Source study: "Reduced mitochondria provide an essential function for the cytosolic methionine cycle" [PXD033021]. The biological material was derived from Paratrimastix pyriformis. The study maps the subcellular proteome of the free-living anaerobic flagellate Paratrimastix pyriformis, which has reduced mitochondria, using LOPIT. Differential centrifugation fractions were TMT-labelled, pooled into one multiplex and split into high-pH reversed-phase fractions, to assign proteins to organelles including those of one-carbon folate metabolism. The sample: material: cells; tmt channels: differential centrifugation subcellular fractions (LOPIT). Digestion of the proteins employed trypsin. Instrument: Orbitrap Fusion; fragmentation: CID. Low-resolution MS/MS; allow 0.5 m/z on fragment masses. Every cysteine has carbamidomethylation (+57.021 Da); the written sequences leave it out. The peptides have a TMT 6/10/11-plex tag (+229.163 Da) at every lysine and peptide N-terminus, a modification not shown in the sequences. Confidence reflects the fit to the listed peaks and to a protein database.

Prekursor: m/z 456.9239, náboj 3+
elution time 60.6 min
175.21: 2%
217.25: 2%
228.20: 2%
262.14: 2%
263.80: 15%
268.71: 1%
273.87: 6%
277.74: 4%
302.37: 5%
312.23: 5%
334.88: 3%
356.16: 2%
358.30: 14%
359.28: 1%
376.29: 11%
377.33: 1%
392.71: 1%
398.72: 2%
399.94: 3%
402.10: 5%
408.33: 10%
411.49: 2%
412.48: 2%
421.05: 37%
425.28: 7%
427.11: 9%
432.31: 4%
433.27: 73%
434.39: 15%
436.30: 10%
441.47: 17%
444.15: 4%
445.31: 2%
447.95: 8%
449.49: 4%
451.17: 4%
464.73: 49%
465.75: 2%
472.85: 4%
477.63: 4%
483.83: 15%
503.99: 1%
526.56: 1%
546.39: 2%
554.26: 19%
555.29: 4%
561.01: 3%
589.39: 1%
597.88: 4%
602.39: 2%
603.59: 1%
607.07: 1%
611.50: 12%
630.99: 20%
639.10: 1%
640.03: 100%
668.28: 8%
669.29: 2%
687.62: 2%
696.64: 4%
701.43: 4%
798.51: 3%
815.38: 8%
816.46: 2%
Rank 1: QPVFNEIHR
Confidence: near certain
Close rivals: n/a
Elemental formula: C59[13C]4H98N17[15N]O16
Theoretical neutral mass: 1367.7513 Da
Precursor mass error: -1.0 ppm
Bonds covered: 5 of 8
From protein: Arsenite methyltransferase (PAPYR_6075, A0ABQ8UL97)
Residues: 169-177
Peak assignments: y2 +HR = 312.23 | y3 +I = 425.28 | y5 +NE = 668.28 | y5^2 = 334.88 | b1 +Q = 358.30 | b4 +PVF = 701.43 | b6^2 +NE = 472.85 | b8^2 +IH = 597.88 | y6^2 or b5^2 = 408.33 | y4 or b3 = 554.26 | b1 M+1 = 359.28 | y5 M+1 = 669.29